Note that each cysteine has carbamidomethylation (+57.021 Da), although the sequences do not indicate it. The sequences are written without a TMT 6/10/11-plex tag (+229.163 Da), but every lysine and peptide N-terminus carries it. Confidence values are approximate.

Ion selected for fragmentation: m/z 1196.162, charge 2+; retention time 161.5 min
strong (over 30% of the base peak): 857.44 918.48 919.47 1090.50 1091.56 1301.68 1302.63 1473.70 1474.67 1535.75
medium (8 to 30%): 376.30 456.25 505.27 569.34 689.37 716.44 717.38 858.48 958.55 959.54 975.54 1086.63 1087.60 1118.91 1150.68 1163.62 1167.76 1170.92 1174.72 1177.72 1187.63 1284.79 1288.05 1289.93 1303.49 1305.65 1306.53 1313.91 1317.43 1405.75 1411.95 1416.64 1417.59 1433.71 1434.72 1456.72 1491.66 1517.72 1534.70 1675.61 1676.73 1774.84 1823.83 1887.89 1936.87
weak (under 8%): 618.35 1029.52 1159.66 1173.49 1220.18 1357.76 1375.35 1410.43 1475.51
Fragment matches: 376.30: y1+, 505.27: y2+, 618.35: y3+, 689.37: y4+, 857.44: y6+, 958.55: y7+, 1029.52: y8+, 1086.63: y9+, 1301.68: y11+, 1416.64: y12+, 1473.70: y13+, 456.25: b2+, 569.34: b3+, 716.44: b4+, 918.48: b6+, 975.54: b7+, 1090.50: b8+, 1305.65: b10+, 1433.71: b12+, 1534.70: b13+, 1456.72: y13-NH3+, 1159.66: b9-H2O+, 1517.72: b13-NH3+, 717.38: b4+ isotope, 858.48: y6+ isotope, 919.47: b6+ isotope, 959.54: y7+ isotope, 1091.56: b8+ isotope, 1302.63: y11+ isotope, 1306.53: b10+ isotope
Candidate: LLLFSDGN(+0.98)SQGATPAAIEK (confidence 0.99)
Modifications: deamidation on N8
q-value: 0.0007
Measured neutral mass: 2390.309 Da

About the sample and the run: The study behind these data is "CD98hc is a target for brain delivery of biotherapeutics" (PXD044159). The material is from Homo sapiens. Peptides were produced with trypsin as the protease. Instrument = Orbitrap Fusion; fragmentation = CID. Fragment tolerance: 0.5 m/z.